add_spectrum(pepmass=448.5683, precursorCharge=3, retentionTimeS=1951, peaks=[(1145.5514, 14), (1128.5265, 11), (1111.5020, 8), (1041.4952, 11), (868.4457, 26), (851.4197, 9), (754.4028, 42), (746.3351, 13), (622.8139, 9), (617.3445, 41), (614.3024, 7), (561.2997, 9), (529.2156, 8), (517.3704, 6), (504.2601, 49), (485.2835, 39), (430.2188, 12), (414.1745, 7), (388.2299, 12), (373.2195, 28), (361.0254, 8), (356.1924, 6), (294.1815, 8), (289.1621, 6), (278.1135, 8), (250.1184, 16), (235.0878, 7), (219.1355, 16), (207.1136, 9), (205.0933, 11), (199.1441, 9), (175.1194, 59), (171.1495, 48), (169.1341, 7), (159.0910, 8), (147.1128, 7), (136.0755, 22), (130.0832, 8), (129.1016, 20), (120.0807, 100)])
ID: VVNYNHIMPTR (secure, 99%)
Calculated mass: 1342.6816 Da
Mass error: +1.1 ppm
Matched intensity: 55%
Bonds covered: 8 of 10
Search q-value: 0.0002
Neutral mass: 1342.683 Da
Residues the ladder does not order: N3-Y4, P9-T10
Identified fragments: 136.0755 is Y immonium; 171.1495 is a2; 175.1194 is y1; 199.1441 is b2; 250.1184 is internal NY-CO; 278.1135 is internal NY; 356.1924 is y3-NH3; 373.2195 is y3; 504.2601 is y4; 529.2156 is internal NYNH; 614.3024 is y10-NH3(2+); 617.3445 is y5; 622.8139 is y10(2+); 754.4028 is y6; 851.4197 is y7-NH3; 868.4457 is y7; 1128.5265 is y9-NH3; 1145.5514 is y9

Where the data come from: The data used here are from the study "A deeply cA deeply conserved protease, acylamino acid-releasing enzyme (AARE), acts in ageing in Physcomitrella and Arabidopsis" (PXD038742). The sample: organism: Physcomitrella patens. Peptides were generated by digestion with trypsin. Instrument for these spectra: Q Exactive.